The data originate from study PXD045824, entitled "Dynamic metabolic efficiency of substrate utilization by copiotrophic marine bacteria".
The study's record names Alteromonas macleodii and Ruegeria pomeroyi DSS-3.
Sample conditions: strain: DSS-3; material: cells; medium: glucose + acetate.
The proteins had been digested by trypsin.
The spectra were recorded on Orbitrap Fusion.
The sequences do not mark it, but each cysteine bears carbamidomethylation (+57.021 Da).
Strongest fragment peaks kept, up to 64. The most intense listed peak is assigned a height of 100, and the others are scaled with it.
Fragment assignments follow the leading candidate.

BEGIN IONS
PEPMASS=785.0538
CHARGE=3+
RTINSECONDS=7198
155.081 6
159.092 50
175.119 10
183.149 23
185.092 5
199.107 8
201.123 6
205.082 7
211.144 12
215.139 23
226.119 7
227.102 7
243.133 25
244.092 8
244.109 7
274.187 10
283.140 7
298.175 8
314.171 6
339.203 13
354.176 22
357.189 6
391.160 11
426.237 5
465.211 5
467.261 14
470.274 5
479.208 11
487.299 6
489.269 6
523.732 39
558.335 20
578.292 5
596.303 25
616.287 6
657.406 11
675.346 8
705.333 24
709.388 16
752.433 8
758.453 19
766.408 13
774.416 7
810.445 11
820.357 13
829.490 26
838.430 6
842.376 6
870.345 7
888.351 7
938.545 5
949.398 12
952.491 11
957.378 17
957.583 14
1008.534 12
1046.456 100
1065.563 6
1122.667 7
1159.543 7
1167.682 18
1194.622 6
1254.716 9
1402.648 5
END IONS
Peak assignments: 205.082 y2, 705.333 y6, 820.357 y7, 949.398 y8, 1046.456 y9, 523.732 y9(2+), 1159.543 y10, 1402.648 y12, 243.133 b2, 596.303 b6, 709.388 b7, 838.430 b8, 1008.534 b10, 1194.622 b11, 578.292 b6-H2O, 215.139 a2, 155.081 internal PG, 183.149 internal LP-CO, 199.107 internal EP-CO, 211.144 internal LP, 226.119 internal PGA, 227.102 internal EP, 244.109 internal GW, 354.176 internal PGAQ, 357.189 internal IGW, 467.261 internal PGAQI, 470.274 internal IGWL, 159.092 immonium W
Possible peptides:
- LEPGAQIEIGWLPEDCRALDA, confident
Mods: only the fixed ones | Formula: C103H161N27O34S | Calculated mass: 2352.1420 Da | Precursor error: -1.0 ppm | Share of listed intensity explained: 59% | Species: Ruegeria pomeroyi | Neutral mass: 2352.140 Da